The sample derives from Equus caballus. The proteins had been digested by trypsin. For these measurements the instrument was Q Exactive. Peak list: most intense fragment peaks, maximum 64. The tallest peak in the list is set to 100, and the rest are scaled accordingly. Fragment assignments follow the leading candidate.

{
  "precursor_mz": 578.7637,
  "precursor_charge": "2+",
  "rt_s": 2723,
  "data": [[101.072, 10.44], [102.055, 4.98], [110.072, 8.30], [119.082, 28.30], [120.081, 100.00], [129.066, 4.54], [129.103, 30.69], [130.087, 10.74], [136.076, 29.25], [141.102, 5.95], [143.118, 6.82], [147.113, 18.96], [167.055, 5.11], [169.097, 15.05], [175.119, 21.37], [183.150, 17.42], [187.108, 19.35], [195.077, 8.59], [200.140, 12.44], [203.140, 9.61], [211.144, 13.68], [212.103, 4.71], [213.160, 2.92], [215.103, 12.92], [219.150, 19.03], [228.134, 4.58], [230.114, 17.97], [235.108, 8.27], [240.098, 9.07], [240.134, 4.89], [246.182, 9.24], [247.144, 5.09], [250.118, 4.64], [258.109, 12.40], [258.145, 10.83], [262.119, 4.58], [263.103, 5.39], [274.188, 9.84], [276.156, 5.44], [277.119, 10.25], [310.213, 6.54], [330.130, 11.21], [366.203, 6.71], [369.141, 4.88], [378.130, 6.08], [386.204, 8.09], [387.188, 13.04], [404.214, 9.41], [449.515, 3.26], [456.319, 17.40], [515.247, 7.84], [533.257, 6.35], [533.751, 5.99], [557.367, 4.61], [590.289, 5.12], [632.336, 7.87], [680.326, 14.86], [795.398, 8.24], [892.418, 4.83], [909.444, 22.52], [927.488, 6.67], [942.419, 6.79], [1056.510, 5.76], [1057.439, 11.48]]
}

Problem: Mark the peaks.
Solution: 101.072 [immonium Q] | 102.055 [immonium E] | 120.081 [immonium F] | 129.103 [y1-H2O] | 130.087 [y1-NH3] | 147.113 [y1] | 187.108 [a2] | 215.103 [b2] | 258.145 [y2-H2O] | 276.156 [y2] | 330.130 [b3] | 378.130 [int DDF] | 386.204 [y3-H2O] | 387.188 [y3-NH3] | 404.214 [y3] | 515.247 [y4-H2O] | 533.257 [y4] | 680.326 [y5] | 942.419 [y7] | 1057.439 [y8]

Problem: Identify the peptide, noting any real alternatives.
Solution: VDDFFEQEK
Estimated probability: 99%
Other possibilities: none

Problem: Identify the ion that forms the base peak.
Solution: Peak m/z 120.081 -> immonium F: the immonium ion of phenylalanine.

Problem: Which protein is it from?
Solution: Sorting nexin (SNX5, A0A3Q2GXN3), residues 246 to 254 (shared; other genes: 1).

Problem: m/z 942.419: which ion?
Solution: Ion y7 is the peak at m/z 942.419: the last 7 residues (DFFEQEK), charge 1+.

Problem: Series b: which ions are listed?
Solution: b2 and b3.